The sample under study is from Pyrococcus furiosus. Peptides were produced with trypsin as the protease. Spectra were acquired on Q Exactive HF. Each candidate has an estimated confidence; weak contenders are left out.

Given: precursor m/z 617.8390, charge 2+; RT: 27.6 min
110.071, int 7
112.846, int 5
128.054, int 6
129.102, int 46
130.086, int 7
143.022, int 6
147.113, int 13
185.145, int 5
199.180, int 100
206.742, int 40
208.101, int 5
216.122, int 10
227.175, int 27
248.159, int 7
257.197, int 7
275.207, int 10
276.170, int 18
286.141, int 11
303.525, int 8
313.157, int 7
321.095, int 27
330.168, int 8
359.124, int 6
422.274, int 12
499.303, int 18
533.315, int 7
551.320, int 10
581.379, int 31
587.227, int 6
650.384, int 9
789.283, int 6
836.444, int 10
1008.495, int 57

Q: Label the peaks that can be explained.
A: y1+ +K at 147.11, y2+ +K at 275.21, y3+ +F at 422.27, y4+ +E at 551.32, y5+ +V at 650.38, y7+ +AD at 836.44, y9+ +GD at 1008.50, b2+ +LL at 227.18, y1-H2O+ at 129.10, y1-NH3+ at 130.09, y2-H2O+ at 257.20, a2+ at 199.18, internal-FK at 276.17, internal-LGD at 286.14

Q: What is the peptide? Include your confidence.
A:
  LLGDADVEFKK, probability 99%